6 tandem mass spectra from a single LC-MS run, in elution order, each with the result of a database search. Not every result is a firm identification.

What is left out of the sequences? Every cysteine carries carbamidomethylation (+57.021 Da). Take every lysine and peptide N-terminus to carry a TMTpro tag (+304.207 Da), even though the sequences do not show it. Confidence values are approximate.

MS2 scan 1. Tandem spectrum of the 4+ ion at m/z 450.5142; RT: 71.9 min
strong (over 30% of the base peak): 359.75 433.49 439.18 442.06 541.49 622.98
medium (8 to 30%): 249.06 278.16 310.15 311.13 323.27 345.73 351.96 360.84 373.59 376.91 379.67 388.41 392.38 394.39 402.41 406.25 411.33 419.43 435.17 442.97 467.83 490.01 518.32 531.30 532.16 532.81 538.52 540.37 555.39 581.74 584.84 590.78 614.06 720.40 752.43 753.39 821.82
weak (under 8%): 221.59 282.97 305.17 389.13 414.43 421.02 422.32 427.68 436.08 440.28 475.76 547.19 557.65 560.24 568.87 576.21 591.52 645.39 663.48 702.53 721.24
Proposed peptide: HIYFITGET(-18.01)K, probability 50%; or HIYFITGE(-18.01)TK, probability 40%
The doubt is over which residue is modified.
What each peak is, assuming the first:
663.48,y3
720.40,y4
411.33,y5++
467.83,y6++
541.49,y7++
622.98,y8++
442.06,b1
555.39,b2
278.16,b2++
359.75,b3++
433.49,b4++
490.01,b5++
540.37,b6++
568.87,b7++
645.39,y3-H2O
702.53,y4-H2O
414.43,a1
442.97,b1 isotope
721.24,y4 isotope

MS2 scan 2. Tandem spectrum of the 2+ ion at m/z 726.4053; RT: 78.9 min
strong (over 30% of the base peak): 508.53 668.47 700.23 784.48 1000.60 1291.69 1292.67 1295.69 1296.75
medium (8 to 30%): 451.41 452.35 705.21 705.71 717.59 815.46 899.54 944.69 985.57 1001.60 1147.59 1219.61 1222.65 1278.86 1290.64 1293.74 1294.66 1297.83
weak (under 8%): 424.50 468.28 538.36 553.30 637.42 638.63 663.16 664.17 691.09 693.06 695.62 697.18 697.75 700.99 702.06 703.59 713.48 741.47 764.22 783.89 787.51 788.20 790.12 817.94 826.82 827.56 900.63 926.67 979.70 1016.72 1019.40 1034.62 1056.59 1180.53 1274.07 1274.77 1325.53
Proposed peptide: FTDFEGK, probability 99%
PTMs: only the fixed ones | Precursor error: +0.5 ppm | Order not fixed by the main ion series: none
What each peak is:
451.41,y1
508.53,y2
637.42,y3
784.48,y4
899.54,y5
1000.60,y6
452.35,b1
553.30,b2
668.47,b3
815.46,b4
944.69,b5
1001.60,b6
926.67,b5-H2O
424.50,a1
787.51,a4
717.59,parent-H2O++
900.63,y5 isotope

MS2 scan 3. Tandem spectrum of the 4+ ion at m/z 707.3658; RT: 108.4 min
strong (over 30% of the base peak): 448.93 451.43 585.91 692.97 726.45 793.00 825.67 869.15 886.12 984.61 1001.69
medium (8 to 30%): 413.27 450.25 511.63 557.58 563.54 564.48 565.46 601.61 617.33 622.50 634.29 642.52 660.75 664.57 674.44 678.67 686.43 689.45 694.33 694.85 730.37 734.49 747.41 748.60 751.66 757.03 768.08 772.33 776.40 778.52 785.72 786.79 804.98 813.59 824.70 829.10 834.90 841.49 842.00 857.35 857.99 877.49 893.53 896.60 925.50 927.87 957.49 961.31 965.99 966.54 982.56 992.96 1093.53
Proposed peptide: SGNYVACGGLDNICSIYNLK, probability 99%
PTMs: only the fixed ones | Precursor error: +0.1 ppm | Order not fixed by the main ion series: S1-N3, D11-N12, S15-I16
What each peak is:
451.43,y1
564.48,y2
678.67,y3
841.49,y4
829.10,y11++
886.12,y13++
965.99,y14++
1001.69,y15++
563.54,b3
726.45,b4
825.67,b5
896.60,b6
642.52,b10++
757.03,b12++
813.59,b13++
893.53,b14++
984.61,b16-H2O++

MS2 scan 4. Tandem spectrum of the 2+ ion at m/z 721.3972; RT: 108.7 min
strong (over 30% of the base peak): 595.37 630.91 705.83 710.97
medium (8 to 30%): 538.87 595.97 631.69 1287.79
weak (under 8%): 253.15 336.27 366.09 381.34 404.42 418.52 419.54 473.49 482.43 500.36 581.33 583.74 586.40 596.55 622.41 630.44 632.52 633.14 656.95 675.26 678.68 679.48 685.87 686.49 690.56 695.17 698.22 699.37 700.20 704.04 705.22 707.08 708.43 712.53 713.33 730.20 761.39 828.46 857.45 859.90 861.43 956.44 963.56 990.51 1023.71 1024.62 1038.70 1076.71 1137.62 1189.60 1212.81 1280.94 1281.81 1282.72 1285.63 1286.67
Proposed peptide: VSQAASDLLAY, probability 90%
PTMs: only the fixed ones | Precursor error: +0.9 ppm | Order not fixed by the main ion series: S2-A4, A5-D7, L9-Y11
What each peak is:
404.42,b1
690.56,b4
963.56,b7
1076.71,b8
473.49,b2-H2O
712.53,parent-H2O++

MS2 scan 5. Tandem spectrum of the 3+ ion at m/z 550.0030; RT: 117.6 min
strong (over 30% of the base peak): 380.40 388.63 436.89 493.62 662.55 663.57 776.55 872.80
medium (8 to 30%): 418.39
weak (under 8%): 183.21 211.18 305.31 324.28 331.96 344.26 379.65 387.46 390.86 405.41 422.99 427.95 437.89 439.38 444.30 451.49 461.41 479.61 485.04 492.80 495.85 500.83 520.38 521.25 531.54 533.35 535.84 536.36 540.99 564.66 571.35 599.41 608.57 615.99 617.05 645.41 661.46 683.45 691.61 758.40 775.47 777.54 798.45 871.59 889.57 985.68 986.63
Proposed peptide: LPFPIIDD(-18.01)K, probability 55%; or LPFPIID(-18.01)DK, probability 35%
The doubt is over which residue is modified.
What each peak is, assuming the first:
451.49,y1
663.57,y3
776.55,y4
388.63,y4++
889.57,y5
615.99,y8++
418.39,b1
662.55,b3
380.40,b4++
872.80,b5
436.89,b5++
493.62,b6++
599.41,b8++
777.54,y4 isotope

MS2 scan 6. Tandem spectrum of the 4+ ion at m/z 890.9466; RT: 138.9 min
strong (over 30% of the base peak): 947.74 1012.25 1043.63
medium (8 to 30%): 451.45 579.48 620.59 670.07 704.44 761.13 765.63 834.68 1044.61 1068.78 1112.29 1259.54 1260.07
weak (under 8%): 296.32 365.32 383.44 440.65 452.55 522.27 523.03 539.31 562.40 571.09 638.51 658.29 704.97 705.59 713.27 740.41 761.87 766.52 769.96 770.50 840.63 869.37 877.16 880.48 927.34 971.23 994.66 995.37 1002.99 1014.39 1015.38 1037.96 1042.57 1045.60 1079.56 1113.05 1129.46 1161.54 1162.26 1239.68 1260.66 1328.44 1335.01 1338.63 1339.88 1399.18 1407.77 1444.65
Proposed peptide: SFVQNYPVVSIEDPFD(-18.01)QDDWGAWQK, probability 25%; or SFVQNYPVVSIEDPFDQD(-18.01)DWGAWQK, probability 25%; or SFVQNYPVVSIEDPFDQDD(-18.01)WGAWQK, probability 25%; or SFVQNYPVVSIED(-18.01)PFDQDDWGAWQK, probability 15%; or none of these, probability 10%
The doubt is over which residue is modified.
What each peak is, assuming the first:
451.45,y1
579.48,y2
765.63,y3
383.44,y3++
947.74,y13++
1012.25,y14++
1068.78,y15++
1112.29,y16++
1260.07,y19++
539.31,b2
638.51,b3
880.48,b5
1043.63,b6
1239.68,b8
670.07,b9++
834.68,b12++
562.40,y2-NH3
1407.77,b10-H2O
620.59,b8++ or b3-H2O
452.55,y1 isotope
1044.61,b6 isotope

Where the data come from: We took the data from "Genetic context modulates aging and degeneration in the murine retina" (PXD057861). organism=Mus musculus. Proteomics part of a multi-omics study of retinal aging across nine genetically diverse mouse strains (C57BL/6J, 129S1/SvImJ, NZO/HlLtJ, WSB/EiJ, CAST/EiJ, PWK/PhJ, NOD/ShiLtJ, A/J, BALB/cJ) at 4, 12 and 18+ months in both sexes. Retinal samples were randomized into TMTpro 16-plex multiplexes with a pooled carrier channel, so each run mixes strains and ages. The sample: material: retina; mixed conditions: nine mouse strains at 4, 12 and 18 months, both sexes, plus pooled carrier channel. Enzyme used for proteolysis: trypsin. Fragment spectra were generated by CID and measured on Orbitrap Eclipse. Fragments were measured at unit resolution, so match them within 0.5 m/z.